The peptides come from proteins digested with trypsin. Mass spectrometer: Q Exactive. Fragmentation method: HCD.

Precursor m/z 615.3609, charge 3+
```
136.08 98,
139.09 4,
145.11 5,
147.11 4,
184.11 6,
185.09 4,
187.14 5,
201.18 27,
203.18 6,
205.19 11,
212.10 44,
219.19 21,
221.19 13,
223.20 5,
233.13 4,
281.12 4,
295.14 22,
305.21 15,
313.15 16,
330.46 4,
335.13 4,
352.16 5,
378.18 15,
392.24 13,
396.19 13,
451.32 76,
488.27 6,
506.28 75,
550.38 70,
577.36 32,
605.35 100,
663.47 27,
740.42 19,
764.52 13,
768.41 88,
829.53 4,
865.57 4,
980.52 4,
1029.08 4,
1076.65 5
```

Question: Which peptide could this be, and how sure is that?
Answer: (itraq8)-SNVYPNTTLVK(itraq8) (prob. 0.99)

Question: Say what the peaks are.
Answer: 451.32 [y1+], 550.38 [y2+], 663.47 [y3+], 764.52 [y4+], 1076.65 [y7+], 392.24 [b1+], 506.28 [b2+], 605.35 [b3+], 768.41 [b4+], 488.27 [b2-H2O+], 577.36 [a3+], 740.42 [a4+], 184.11 [internal PN-CO], 212.10 [internal PN], 295.14 [internal PNT-H2O], 313.15 [internal PNT], 136.08 [Y immonium], 305.21 [tag ion]

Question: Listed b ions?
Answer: b1, b2, b3 and b4.